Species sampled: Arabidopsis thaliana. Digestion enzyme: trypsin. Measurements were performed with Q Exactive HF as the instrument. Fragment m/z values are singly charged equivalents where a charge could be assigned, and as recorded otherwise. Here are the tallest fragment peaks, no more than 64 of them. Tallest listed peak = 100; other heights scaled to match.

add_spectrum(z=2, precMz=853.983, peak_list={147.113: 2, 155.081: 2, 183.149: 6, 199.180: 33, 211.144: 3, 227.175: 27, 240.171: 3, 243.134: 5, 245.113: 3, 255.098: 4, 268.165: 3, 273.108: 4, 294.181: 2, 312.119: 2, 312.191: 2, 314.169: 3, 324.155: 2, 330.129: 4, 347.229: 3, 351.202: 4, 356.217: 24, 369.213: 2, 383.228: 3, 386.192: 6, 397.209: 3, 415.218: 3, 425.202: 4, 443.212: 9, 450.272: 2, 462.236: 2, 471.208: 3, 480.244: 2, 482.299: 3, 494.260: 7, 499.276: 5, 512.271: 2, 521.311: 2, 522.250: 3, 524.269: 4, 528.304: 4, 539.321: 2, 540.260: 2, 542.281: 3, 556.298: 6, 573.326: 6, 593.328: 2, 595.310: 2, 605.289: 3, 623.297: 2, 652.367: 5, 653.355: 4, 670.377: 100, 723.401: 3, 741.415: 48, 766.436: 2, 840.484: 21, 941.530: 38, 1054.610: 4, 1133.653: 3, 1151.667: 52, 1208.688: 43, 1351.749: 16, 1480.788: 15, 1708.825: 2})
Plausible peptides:
1. IIEE[Methyl]GPITVAPPETVK (probable, 90%)
Modified residues: methylation on E4
Chemical formula: C78H131N17O25
Intensity explained: 90%
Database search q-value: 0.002
Order not fixed by the main ion series: P12-E13, T14-V15
Fragment annotation: y1 at 147.113 | y3 at 347.229 | y5 at 573.326 | y6 at 670.377 | y7 at 741.415 | y8 at 840.484 | y9 at 941.530 | y10 at 1054.610 | y11 at 1151.667 | y12 at 1208.688 | y13 at 1351.749 | y14 at 1480.788 | b2 at 227.175 | b3 at 356.217 | b4 at 499.276 | b5 at 556.298 | b6 at 653.355 | b7 at 766.436 | y6-H2O at 652.367 | y7-H2O at 723.401 | y11-H2O at 1133.653 | a2 at 199.180 | a5 at 528.304 | int(GP) at 155.081 | int(PI-CO) at 183.149 | int(PI) at 211.144 | int(IE) at 243.134 | int(EE[Methyl]-CO) at 245.113 | int(EE[Methyl]-H2O) at 255.098 | int(GPI) at 268.165 | int(EE[Methyl]) at 273.108 | int(PIT-H2O) at 294.181 | int(EE[Methyl]G-H2O) at 312.119 | int(PIT) at 312.191 | int(PPE) at 324.155 | int(EE[Methyl]G) at 330.129 | int(GPIT) at 369.213 | int(IEE[Methyl]) at 386.192 | int(PPET) at 425.202 | int(IEE[Methyl]G) at 443.212 | int(PITVA) at 482.299 | int(PPETV) at 524.269